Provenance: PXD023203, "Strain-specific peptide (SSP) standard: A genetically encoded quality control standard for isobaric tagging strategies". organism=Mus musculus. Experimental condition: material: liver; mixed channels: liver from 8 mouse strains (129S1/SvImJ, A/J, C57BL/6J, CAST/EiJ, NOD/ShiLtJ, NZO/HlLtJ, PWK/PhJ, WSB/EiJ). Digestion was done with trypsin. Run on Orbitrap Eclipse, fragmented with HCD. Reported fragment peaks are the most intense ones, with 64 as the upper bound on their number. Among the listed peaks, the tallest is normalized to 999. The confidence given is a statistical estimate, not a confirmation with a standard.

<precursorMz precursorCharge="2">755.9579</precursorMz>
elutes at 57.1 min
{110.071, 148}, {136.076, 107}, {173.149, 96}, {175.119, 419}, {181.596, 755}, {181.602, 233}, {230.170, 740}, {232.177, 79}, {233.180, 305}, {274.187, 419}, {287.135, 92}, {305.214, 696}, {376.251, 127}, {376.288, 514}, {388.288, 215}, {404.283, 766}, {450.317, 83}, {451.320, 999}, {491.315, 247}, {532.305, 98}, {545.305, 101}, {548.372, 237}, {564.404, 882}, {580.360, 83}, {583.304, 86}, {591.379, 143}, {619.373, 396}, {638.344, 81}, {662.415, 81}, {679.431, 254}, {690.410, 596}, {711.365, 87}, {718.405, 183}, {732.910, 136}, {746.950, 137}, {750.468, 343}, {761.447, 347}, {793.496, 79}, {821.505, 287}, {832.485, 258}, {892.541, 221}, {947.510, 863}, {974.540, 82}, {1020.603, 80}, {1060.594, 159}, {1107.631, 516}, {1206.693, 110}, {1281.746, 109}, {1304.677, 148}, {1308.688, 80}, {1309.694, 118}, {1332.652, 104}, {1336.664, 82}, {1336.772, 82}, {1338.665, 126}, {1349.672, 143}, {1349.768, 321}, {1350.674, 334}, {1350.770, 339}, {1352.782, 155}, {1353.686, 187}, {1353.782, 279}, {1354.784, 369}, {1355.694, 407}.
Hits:
  [+304.2071]-VSQAAADLK[+304.2071] [99%]
Mods: a TMTpro tag on the N-terminus and a TMTpro tag on K9
Share of listed intensity explained: 51%
Bonds covered: 8 of 8
Taxon: Mus musculus
Precursor neutral mass: 1509.901 Da
Residues whose order the peaks leave open: none
Peak labels: 287.135 internal SQA | 305.214 tag ion | 376.288 a1 | 404.283 b1 | 451.320 y1 | 491.315 b2 | 564.404 y2 | 591.379 a3 | 619.373 b3 | 662.415 a4 | 679.431 y3 | 690.410 b4 | 746.950 prec-H2O²⁺ | 750.468 y4 | 761.447 b5 | 821.505 y5 | 832.485 b6 | 892.541 y6 | 947.510 b7 | 1020.603 y7 | 1060.594 b8 | 1107.631 y8